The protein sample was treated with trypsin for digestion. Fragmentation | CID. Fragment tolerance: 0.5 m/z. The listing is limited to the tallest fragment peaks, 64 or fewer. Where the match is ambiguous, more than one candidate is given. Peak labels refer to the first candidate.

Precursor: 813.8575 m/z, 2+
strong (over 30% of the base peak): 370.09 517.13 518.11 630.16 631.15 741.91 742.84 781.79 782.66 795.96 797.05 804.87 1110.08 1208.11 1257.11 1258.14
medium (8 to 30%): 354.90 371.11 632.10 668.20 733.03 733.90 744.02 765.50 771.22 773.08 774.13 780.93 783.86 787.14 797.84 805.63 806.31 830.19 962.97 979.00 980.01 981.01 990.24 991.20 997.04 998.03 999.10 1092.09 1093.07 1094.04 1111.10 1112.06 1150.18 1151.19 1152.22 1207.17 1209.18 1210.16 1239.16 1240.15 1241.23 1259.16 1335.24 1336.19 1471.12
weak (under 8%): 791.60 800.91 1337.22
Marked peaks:
m/z 370.09: y_3 +TLH
m/z 517.13: y_4 +F
m/z 630.16: y_5 +L
m/z 830.19: y_7 +SI
m/z 990.24: y_8 +C(+57.02)
m/z 1150.18: y_9 +C(+57.02)
m/z 1207.17: y_10 +G
m/z 1335.24: y_11 +Q
m/z 668.20: y_11(2+)
m/z 741.91: y_12(2+) +M(+15.99)
m/z 797.05: b_7
m/z 997.04: b_9 +SI
m/z 1110.08: b_10 +L
m/z 1257.11: b_11 +F
m/z 979.00: b_9-H2O
m/z 1092.09: b_10-H2O
m/z 1239.16: b_11-H2O
m/z 804.87: precursor-H2O(2+)
m/z 371.11: y_3 M+1
m/z 518.11: y_4 M+1
m/z 980.01: b_9-H2O M+1
m/z 998.03: b_9 M+1
m/z 1093.07: b_10-H2O M+1
m/z 1111.10: b_10 M+1
m/z 1151.19: y_9 M+1
m/z 1240.15: b_11-H2O M+1
m/z 1258.14: b_11 M+1
m/z 1336.19: y_11 M+1
ID: GSM(+15.99)QGC(+57.02)C(+57.02)SILFTLH (99%)
Theoretical neutral mass: 1625.7000 Da; Intensity explained: 59%; Bonds covered: 9 of 13; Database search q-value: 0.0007; Observed mass: 1625.700 Da; Cleavage: one end was not made by the enzyme; Order not shown by the fragments: G1-S2, S8-I9, T12-H14